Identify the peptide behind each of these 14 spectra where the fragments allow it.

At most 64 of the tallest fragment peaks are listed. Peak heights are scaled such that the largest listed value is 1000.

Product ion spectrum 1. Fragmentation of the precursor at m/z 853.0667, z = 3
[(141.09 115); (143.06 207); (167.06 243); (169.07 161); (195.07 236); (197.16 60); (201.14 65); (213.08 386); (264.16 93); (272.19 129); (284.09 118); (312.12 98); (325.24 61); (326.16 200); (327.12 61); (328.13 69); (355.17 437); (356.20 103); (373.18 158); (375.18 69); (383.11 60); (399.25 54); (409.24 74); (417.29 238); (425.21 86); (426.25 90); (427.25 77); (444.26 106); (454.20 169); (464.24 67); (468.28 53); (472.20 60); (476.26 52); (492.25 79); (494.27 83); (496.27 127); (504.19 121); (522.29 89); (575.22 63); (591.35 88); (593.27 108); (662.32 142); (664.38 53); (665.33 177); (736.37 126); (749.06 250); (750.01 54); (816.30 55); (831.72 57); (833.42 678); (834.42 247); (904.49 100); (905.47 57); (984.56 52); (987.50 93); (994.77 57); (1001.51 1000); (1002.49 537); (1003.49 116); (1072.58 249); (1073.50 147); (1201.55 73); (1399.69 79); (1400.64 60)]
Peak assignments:
464.24	y4
665.33	y6 +SN
736.37	y7 +A
833.42	y8 +P
417.29	y8²⁺
904.49	y9 +A
1001.51	y10 +P
1072.58	y11 +A
1201.55	y12 +E
1399.69	y14 +PT
749.06	y15²⁺ +P
143.06	b2 +AA
272.19	b3 +E
373.18	b4 +T
472.20	b5 +V
399.25	b8²⁺ +PDL
816.30	y8-NH3
984.56	y10-NH3
355.17	b4-H2O
454.20	b5-H2O
444.26	a5
356.20	b4-H2O M+1
834.42	y8 M+1
905.47	y9 M+1
1002.49	y10 M+1
1073.50	y11 M+1
1400.64	y14 M+1
Ranked matches:
* AAETVPDLPS[+79.9663]PPTEAPAPASNTSTR, probability 98%
Backbone bonds with an ion: 15 of 24

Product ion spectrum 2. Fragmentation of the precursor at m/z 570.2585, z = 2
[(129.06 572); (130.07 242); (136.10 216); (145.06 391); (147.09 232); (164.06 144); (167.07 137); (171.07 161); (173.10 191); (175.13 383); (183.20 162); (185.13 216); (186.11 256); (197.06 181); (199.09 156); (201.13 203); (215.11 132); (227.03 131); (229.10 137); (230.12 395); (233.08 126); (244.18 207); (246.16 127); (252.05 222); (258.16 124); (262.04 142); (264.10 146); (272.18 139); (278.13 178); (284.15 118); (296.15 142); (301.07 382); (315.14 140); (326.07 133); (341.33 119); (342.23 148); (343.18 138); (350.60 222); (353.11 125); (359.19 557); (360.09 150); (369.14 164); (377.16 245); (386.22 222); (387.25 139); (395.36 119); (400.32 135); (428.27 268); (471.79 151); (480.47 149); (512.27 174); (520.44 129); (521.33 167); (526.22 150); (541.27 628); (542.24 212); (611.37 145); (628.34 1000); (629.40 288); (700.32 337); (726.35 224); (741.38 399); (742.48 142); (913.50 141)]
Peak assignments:
175.13	y1 +R
262.04	y2 +S
359.19	y3 +P
526.22	y4 +S[+79.9663]
726.35	y6 +SL
129.06	b2 +AG
186.11	b3 +G
301.07	b4 +D
244.18	y2-H2O
428.27	y4-H3PO4
541.27	y5-H3PO4
628.34	y6-H3PO4
741.38	y7-H3PO4
913.50	y9-H3PO4
521.33	prec-H3PO4²⁺
360.09	y3 M+1
542.24	y5-H3PO4 M+1
629.40	y6-H3PO4 M+1
742.48	y7-H3PO4 M+1
Ranked matches:
* AGGDLSLS[+79.9663]PSR, probability 98%
Backbone bonds with an ion: 8 of 10

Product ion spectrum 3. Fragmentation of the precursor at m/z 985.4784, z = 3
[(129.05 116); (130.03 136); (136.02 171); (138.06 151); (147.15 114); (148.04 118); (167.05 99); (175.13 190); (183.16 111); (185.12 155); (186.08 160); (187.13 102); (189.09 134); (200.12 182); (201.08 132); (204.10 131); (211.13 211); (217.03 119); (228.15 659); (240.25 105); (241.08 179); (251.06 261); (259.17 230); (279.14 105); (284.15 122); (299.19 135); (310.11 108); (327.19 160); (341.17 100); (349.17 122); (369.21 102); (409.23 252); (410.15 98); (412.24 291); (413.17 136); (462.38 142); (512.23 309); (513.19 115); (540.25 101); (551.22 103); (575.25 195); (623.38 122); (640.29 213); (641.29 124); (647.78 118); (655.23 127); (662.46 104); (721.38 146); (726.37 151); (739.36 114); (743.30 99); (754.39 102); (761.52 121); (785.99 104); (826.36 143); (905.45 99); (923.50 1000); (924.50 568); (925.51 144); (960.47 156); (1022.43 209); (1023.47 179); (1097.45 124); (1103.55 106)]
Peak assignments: -
Ranked matches: none found

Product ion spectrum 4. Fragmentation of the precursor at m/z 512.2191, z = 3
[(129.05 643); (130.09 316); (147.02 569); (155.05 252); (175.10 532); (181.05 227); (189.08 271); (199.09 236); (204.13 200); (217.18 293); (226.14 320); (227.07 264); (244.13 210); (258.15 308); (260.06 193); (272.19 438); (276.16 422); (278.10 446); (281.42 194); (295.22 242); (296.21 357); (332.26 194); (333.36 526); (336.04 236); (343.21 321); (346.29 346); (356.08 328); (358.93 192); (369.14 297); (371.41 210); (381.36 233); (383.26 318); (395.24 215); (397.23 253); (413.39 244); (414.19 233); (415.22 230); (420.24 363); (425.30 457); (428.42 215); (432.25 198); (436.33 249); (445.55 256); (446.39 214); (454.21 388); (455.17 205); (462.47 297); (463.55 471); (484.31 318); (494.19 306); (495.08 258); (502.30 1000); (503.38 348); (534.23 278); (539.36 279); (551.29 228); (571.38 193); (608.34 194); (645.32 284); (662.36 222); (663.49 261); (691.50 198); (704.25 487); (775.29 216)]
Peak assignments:
147.02	y1 +K
276.16	y2 +E
502.30	y4 +PE
704.25	y6 +SD
775.29	y7 +A
129.05	y1-H2O
181.05	b2-H3PO4
278.10	b3-H3PO4
420.24	b5-H3PO4
534.23	b6-H3PO4
662.36	b7-H3PO4
503.38	y4 M+1
Ranked matches:
* T[+79.9663]PPAANQASDPEEK, probability 85%
* TPPAANQAS[+79.9663]DPEEK, probability 15%
Backbone bonds with an ion: 5 of 13

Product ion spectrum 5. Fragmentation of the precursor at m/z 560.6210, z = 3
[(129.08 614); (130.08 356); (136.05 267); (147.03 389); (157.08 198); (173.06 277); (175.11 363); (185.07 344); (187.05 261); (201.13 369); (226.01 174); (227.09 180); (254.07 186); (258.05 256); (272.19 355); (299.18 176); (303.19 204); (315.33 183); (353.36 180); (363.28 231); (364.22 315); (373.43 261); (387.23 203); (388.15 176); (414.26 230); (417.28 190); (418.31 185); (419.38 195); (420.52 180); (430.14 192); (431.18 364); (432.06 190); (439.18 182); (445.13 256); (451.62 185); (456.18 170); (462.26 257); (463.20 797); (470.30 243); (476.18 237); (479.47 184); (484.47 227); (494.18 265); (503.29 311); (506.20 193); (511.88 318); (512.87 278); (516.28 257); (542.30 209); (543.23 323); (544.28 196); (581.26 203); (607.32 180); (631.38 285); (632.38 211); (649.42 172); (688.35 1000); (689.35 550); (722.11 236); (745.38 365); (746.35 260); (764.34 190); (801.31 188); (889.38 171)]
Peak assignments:
175.11	y1 +R
303.19	y2 +Q
431.18	y3 +Q
631.38	y5 +SL
688.35	y6 +G
801.31	y7 +L
445.13	y8²⁺ +S
129.08	b2²⁺ +KK
157.08	y1-H2O
299.18	b6-H3PO4²⁺ or b9-H3PO4³⁺
Ranked matches:
* KKSPSS[+79.9663]PSLGSLQQR, probability 45%
* KKS[+79.9663]PSSPSLGSLQQR, probability 35%
* KKSPS[+79.9663]SPSLGSLQQR, probability 15%

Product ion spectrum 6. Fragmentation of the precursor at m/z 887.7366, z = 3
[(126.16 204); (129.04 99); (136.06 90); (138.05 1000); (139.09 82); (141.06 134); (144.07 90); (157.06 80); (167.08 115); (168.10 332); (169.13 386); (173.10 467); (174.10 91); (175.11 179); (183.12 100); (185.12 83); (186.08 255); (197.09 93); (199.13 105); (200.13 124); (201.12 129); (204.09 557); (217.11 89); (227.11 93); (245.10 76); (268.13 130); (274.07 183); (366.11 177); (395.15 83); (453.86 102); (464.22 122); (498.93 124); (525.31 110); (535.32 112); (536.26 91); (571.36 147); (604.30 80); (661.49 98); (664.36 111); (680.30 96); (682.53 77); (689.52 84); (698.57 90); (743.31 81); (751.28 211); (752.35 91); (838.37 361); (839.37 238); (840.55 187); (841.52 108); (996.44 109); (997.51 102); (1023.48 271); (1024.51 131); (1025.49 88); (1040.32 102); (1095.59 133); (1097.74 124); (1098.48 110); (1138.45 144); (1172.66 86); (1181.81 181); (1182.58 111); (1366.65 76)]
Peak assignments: -
Ranked matches: no reliable match

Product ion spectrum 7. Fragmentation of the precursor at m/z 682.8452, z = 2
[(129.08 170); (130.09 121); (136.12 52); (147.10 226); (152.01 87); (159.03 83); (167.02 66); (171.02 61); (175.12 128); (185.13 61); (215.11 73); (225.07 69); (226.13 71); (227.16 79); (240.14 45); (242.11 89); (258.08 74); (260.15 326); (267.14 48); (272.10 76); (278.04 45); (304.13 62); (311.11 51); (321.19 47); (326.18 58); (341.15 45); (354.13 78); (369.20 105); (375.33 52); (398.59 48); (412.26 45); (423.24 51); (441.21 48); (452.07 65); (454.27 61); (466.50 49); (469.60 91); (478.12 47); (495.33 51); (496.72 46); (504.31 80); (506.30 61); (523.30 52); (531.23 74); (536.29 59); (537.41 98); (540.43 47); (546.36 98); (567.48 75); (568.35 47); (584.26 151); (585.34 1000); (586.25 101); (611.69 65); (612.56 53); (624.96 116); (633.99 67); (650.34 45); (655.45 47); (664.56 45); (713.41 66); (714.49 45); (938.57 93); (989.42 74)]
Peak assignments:
147.10	y1 +K
260.15	y2 +L
375.33	y3 +D
585.34	y5 +PL
713.41	y6 +K
938.57	y8 +PQ
159.03	b2 +AS
129.08	y1-H2O
242.11	b3-H3PO4
504.31	b10-H3PO4²⁺ or y9-H2O²⁺
586.25	y5 M+1
Ranked matches:
* AST[+79.9663]SPQKPLDLK, probability 70%
* ASTS[+79.9663]PQKPLDLK, probability 15%
* AS[+79.9663]TSPQKPLDLK, probability 10%

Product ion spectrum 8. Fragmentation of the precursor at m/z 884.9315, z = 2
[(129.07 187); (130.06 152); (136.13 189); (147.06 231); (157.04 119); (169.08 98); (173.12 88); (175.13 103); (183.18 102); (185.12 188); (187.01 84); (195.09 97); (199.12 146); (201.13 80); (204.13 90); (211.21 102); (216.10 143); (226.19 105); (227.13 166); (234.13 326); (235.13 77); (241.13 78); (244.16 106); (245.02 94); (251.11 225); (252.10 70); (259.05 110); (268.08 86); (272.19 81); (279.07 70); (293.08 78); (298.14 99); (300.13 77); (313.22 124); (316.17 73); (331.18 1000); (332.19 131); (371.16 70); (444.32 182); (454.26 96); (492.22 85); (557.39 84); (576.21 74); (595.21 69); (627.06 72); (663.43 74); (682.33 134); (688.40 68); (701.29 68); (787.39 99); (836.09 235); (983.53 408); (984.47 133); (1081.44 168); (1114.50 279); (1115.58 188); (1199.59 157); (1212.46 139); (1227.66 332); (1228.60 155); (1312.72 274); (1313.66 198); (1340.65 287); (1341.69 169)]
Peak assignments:
147.06	y1 +K
234.13	y2 +S
331.18	y3 +P
444.32	y4 +L
557.39	y5 +L
688.40	y6 +M
201.13	b2 +SL
316.17	b3 +D
1081.44	b9
1212.46	b10 +M
663.43	b11²⁺ +L
129.07	y1-H2O
216.10	y2-H2O
313.22	y3-H2O
1199.59	y11-H3PO4
183.18	b2-H2O
298.14	b3-H2O
454.26	b4-H2O
682.33	b6-H2O
983.53	b9-H3PO4
492.22	b9-H3PO4²⁺
1114.50	b10-H3PO4
1227.66	b11-H3PO4
1340.65	b12-H3PO4
173.12	a2
836.09	prec-H3PO4²⁺
984.47	b9-H3PO4 M+1
1115.58	b10-H3PO4 M+1
1228.60	b11-H3PO4 M+1
1341.69	b12-H3PO4 M+1
Ranked matches:
* SLDRLDS[+79.9663]VDMLLPSK, probability 70%
* S[+79.9663]LDRLDSVDMLLPSK, probability 25%

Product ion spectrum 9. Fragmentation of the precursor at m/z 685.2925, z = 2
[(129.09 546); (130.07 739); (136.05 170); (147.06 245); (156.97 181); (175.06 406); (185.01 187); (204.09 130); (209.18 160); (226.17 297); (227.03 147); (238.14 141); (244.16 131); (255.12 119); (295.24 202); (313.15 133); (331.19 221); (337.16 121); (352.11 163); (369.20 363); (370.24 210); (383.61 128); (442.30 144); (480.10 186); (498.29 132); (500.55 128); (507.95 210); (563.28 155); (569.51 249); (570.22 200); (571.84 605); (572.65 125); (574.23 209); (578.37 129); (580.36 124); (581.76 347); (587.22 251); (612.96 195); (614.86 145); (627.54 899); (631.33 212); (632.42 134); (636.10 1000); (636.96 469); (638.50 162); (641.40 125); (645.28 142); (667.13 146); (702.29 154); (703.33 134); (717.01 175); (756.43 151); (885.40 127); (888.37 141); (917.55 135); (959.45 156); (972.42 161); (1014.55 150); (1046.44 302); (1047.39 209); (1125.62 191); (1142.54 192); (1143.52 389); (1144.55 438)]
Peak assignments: -
Ranked matches: no confident match

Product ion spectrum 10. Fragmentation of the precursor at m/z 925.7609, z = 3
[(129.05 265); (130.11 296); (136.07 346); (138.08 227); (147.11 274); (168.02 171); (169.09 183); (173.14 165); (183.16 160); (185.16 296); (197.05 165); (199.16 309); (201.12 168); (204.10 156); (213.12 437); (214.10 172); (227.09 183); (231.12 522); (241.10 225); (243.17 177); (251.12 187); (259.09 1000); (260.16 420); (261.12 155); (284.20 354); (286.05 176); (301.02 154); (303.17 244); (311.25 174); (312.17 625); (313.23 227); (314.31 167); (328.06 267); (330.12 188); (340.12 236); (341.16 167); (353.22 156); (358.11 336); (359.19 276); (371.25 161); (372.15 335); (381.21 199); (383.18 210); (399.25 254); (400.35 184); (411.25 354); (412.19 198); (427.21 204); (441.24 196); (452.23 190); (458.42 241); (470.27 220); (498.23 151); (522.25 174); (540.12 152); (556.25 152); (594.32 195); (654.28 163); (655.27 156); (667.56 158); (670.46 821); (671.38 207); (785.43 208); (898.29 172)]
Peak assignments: -
Ranked matches: not identified

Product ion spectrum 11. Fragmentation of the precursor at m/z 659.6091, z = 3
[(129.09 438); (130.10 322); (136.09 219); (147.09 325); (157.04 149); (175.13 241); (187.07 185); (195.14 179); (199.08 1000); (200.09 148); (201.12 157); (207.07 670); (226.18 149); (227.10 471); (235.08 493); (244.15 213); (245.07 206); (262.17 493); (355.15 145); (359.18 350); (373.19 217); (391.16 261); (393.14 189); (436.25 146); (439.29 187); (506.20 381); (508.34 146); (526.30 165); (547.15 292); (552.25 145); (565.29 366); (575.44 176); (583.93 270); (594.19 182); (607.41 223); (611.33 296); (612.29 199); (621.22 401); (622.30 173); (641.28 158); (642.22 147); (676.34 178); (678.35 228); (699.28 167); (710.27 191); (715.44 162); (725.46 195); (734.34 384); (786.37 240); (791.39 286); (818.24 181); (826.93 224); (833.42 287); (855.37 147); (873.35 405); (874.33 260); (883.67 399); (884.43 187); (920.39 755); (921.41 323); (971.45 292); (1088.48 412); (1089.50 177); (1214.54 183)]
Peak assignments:
147.09	y1 +K
262.17	y2 +D
391.16	y3 +E
506.20	y4 +D
621.22	y5 +D
734.34	y6 +I
920.39	y8 +GE
1088.48	y10 +PA
725.46	y13²⁺ +HGS[+79.9663]
227.10	b2 +IL
129.09	y1-H2O
244.15	y2-H2O
373.19	y3-H2O
1214.54	y12-H3PO4
676.34	y13-H3PO4²⁺
826.93	y16-H3PO4²⁺
791.39	b8-H3PO4
199.08	a2
921.41	y8 M+1
1089.50	y10 M+1
Ranked matches:
* ILEGDHGS[+79.9663]PAGEIDDEDK, probability 99%
Backbone bonds with an ion: 10 of 17

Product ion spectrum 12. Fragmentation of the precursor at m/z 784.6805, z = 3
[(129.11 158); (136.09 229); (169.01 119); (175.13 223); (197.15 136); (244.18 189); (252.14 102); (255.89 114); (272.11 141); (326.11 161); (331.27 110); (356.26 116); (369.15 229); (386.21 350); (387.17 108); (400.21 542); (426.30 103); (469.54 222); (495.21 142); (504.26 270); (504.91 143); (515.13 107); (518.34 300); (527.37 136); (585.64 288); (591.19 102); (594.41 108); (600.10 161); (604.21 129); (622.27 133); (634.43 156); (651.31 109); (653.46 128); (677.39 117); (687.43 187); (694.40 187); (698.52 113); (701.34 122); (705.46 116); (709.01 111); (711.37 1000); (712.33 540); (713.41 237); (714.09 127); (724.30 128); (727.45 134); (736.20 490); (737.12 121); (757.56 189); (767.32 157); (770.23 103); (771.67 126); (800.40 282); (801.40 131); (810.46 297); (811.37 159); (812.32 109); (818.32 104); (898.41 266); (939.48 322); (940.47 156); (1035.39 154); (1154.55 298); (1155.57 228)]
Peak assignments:
175.13	y1 +R
386.21	y3 +PN
711.37	y6 +PVE
356.26	y6²⁺
810.46	y7 +V
939.48	y8 +E
1154.55	y10 +SQ
244.18	b2 +SR
331.27	b3 +S
898.41	b8
1035.39	b9 +H
518.34	b9²⁺
272.11	y2-NH3
369.15	y3-NH3
800.40	b8-H3PO4
594.41	b11-H3PO4²⁺
634.43	b11-H2O²⁺
400.21	b4-H3PO4 or b10³⁺
515.13	y4 or b13³⁺
136.09	imm Y
387.17	y3 M+1
712.33	y6 M+1
801.40	b8-H3PO4 M+1
811.37	y7 M+1
940.47	y8 M+1
1155.57	y10 M+1
Ranked matches:
* SRSS[+79.9663]PSTDHYSQEVPVEPNR, probability 90%
Backbone bonds with an ion: 10 of 19

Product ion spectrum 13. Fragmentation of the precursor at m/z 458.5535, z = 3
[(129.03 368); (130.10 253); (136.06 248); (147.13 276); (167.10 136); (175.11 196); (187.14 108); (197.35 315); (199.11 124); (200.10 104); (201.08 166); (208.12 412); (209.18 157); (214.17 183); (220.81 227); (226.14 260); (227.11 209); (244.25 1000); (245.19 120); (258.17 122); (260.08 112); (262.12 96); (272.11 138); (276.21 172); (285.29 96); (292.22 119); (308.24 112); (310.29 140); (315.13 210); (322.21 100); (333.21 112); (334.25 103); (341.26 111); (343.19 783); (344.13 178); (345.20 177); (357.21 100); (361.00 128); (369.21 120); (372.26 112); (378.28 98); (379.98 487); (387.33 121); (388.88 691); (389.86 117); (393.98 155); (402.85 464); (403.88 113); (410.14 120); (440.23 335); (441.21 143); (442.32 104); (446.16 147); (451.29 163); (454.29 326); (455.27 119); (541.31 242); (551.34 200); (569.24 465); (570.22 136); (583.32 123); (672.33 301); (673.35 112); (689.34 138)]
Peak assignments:
147.13	y1 +K
244.25	y2 +P
357.21	y3 +L
454.29	y4 +P
551.34	y5 +P
214.17	b2 +GR
343.19	b3 +E
440.23	b4 +P
220.81	b4²⁺
569.24	b5 +E
285.29	b5²⁺
129.03	y1-H2O
226.14	y2-H2O
541.31	a5
455.27	y4 M+1
570.22	b5 M+1
Ranked matches:
* GREPESS[+79.9663]PPLPK, probability 70%
* GREPES[+79.9663]SPPLPK, probability 25%

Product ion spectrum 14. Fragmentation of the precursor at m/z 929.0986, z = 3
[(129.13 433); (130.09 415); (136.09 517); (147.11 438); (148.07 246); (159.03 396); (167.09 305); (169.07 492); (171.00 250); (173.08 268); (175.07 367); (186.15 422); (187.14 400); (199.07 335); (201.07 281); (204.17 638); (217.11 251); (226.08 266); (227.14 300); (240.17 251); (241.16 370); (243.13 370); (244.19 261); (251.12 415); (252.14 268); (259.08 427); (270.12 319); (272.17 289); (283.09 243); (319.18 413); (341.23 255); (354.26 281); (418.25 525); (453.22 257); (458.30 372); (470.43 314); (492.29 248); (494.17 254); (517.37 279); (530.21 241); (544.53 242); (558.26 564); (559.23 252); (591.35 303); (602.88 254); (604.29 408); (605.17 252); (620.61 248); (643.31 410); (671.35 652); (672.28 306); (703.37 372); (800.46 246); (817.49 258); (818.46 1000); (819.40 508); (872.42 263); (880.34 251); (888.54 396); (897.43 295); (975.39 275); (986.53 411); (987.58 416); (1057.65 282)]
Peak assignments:
147.11	y1 +K
204.17	y2 +G
319.18	y3 +D
418.25	y4 +V
517.37	y5 +V
604.29	y6 +S
703.37	y7 +V
817.49	y8 +N
888.54	y9 +A
558.26	b5
671.35	b6 +I
818.46	b7 +F
458.30	b8²⁺ +P
986.53	b9 +A
129.13	y1-H2O
186.15	y2-H2O
169.07	b2-H2O
897.43	b8-H2O
159.03	a2
800.46	y8-NH3 or b7-H2O
559.23	b5 M+1
672.28	b6 M+1
819.40	b7 M+1
Ranked matches:
* DASFHIFPAT[+79.9663]STAESSPAANVSVVDGK, probability 40%
* DASFHIFPATSTAESS[+79.9663]PAANVSVVDGK, probability 25%
* DASFHIFPATS[+79.9663]TAESSPAANVSVVDGK, probability 15%
* DASFHIFPATSTAES[+79.9663]SPAANVSVVDGK, probability 10%

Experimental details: Sample origin: Mus musculus. MS instrument: Orbitrap Fusion Lumos. The fragment scans are low resolution (about ±0.5 m/z).